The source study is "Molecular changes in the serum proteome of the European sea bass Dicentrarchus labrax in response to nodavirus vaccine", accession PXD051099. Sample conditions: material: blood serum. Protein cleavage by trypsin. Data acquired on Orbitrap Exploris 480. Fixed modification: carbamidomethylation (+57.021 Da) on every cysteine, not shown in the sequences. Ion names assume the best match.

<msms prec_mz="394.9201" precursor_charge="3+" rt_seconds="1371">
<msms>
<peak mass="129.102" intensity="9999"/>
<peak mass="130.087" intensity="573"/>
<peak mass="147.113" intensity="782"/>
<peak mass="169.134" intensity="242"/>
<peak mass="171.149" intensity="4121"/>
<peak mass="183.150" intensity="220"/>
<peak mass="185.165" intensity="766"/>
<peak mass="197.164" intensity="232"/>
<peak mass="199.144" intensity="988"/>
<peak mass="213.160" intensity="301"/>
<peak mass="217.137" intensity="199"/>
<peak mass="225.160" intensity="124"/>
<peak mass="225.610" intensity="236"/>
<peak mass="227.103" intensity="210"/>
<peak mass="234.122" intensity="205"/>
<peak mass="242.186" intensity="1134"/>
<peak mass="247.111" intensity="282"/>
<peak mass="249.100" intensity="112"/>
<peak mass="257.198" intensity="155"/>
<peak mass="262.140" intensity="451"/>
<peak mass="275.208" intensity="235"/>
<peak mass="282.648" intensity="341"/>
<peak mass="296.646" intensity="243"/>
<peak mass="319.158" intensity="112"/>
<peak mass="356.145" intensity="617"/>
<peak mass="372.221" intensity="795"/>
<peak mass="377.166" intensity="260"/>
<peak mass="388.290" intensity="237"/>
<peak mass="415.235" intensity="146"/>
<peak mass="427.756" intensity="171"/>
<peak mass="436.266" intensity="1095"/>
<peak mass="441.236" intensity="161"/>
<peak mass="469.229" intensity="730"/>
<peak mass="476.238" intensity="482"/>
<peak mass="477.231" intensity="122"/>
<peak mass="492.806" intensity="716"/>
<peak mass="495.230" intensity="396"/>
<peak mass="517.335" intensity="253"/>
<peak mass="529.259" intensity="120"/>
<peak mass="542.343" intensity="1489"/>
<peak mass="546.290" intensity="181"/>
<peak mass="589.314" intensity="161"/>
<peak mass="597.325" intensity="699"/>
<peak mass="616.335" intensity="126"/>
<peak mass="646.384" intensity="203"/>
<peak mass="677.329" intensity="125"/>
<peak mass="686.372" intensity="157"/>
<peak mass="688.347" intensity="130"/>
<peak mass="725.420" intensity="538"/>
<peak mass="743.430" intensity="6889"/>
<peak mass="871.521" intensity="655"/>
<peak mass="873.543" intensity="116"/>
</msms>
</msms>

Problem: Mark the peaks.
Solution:
147.113  y1 +K
275.208  y2 +K
388.290  y3 +L
517.335  y4 +E
743.430  y6 +PE
372.221  y6++
871.521  y7 +K
436.266  y7++
492.806  y8++ +L
542.343  y9++ +V
199.144  b2 +VV
129.102  y1-H2O
130.087  y1-NH3
257.198  y2-H2O
725.420  y6-H2O
427.756  y7-NH3++
171.149  a2
185.165  int VL-CO
213.160  int VL
227.103  int PE
242.186  int LK
356.145  int PEE
469.229  int PEEL
597.325  int PEELK

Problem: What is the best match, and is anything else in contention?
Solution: VVLKPEELKK
Confidence in the match: 0.99
Other possibilities: nothing close

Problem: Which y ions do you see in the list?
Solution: y1, y2, y3, y4, y6, y7, y8 and y9.

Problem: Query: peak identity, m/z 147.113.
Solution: The ion y1 gives the peak at m/z 147.113; it corresponds to the last residue (K), charge 1+.